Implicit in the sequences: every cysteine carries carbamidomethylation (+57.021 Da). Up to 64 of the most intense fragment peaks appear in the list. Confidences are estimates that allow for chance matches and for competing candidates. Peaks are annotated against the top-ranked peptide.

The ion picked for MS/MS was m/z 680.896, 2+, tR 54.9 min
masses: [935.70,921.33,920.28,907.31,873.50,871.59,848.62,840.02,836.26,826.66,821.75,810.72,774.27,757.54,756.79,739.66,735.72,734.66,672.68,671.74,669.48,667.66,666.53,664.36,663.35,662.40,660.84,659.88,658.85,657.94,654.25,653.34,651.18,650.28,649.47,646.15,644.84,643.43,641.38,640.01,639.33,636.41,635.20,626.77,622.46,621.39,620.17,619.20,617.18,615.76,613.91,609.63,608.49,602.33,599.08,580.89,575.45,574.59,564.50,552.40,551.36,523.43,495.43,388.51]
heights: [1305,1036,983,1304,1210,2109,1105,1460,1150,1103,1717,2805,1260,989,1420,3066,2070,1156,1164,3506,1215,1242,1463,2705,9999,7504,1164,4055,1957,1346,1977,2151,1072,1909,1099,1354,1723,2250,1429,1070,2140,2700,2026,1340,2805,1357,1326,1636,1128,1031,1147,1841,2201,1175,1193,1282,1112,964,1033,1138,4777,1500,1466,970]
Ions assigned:
ion	m/z
y3 +LQK	388.51
y4 +Y	551.36
y5 +A	622.46
y6 +I	735.72
y7 +I	848.62
y8 +S	935.70
b7	739.66
b8 +A	810.72
b5-H2O	495.43
b6-H2O	608.49
prec-H2O²⁺	671.74
y4 13C	552.40
Sequence: (+27.99)-LVGQSIIAYLQK
Conf.: 0.80
Competing matches: other - 0.20
Neutral mass: 1359.777 Da

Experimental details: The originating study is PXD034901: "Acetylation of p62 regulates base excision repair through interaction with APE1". Organism(s): Homo sapiens. Conditions of this sample: material: cells; genotype: Flag-p62 K264Q (acetylation-mimic) expression; treatment: pull-down bait Flag-p62-K264Q; extract: Flag-M2 affinity purification. Peptides were generated by digestion with trypsin. Run on LTQ Orbitrap Elite, fragmented with CID. Fragment tolerance: 0.5 m/z.